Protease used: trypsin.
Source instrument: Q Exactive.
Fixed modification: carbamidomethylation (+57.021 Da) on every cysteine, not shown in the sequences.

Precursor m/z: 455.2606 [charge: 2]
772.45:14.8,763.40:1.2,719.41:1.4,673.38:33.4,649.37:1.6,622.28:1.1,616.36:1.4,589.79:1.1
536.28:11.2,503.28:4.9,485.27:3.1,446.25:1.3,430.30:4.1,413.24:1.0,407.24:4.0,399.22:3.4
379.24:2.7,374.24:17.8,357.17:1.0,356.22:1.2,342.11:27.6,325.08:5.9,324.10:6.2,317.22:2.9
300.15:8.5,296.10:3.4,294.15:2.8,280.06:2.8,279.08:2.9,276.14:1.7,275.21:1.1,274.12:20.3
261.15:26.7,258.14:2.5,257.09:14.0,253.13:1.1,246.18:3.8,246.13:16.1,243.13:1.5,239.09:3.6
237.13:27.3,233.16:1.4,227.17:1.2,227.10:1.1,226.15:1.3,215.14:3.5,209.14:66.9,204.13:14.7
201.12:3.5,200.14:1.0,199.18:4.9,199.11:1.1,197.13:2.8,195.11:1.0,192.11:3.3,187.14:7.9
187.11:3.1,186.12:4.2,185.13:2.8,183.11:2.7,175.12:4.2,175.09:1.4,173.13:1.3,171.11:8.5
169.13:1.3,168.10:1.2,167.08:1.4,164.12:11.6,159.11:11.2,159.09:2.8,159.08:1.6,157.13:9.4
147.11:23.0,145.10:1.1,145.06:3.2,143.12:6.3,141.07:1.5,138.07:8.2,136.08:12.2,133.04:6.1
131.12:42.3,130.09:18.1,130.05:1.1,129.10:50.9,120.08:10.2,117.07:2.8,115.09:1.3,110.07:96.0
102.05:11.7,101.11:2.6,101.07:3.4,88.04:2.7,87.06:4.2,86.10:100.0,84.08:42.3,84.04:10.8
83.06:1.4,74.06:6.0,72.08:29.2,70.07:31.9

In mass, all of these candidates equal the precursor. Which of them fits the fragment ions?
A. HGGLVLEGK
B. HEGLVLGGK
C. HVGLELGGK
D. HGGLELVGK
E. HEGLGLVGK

Selected: C, HVGLELGGK. Count of matched b and y ions: 5 for A, 8 for B, 14 for C, 4 for D and 4 for E.

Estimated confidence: 99%
Matched peaks:
* 72.08 = imm V
* 84.04 = imm E-H2O
* 84.08 = imm K-NH3
* 86.10 = imm L/I
* 101.11 = imm K
* 102.05 = imm E
* 110.07 = imm H
* 129.10 = y1-H2O
* 130.09 = y1-NH3
* 143.12 = internal-GL-CO
* 147.11 = y1
* 171.11 = internal-GL
* 186.12 = y2-H2O
* 187.11 = y2-NH3
* 204.13 = y2
* 209.14 = a2
* 215.14 = internal-LE-CO
* 237.13 = b2
* 243.13 = internal-LE
* 261.15 = y3
* 276.14 = b3-H2O
* 294.15 = b3
* 300.15 = internal-GLE
* 356.22 = y4-H2O
* 357.17 = internal-ELGG
* 374.24 = y4
* 379.24 = a4
* 399.22 = internal-VGLE
* 407.24 = b4
* 413.24 = internal-GLEL
* 446.25 = precursor-H2O++
* 485.27 = y5-H2O
* 503.28 = y5
* 536.28 = b5
* 616.36 = y6
* 649.37 = b6
* 673.38 = y7
* 763.40 = b8
* 772.45 = y8